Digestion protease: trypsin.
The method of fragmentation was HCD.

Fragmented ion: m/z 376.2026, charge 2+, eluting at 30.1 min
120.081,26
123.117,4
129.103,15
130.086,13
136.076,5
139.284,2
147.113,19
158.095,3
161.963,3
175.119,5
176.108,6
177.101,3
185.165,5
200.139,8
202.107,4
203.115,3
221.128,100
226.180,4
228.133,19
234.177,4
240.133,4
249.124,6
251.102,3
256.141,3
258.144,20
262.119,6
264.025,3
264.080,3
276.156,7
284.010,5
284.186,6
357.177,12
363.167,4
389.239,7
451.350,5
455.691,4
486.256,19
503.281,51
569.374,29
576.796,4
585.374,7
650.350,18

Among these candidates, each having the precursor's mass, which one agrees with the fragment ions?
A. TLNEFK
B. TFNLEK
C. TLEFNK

Option B: TFNLEK.

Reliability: 0.99
Peak assignments: 147.113 y(1), 276.156 y(2), 389.239 y(3), 503.281 y(4), 650.350 y(5), 249.124 b(2), 363.167 b(3), 129.103 y(1)-18, 130.086 y(1)-17, 258.144 y(2)-18, 486.256 y(4)-17, 221.128 a(2), 200.139 int. NL-28, 228.133 int. NL, 262.119 int. FN, 357.177 int. NLE, 120.081 F immonium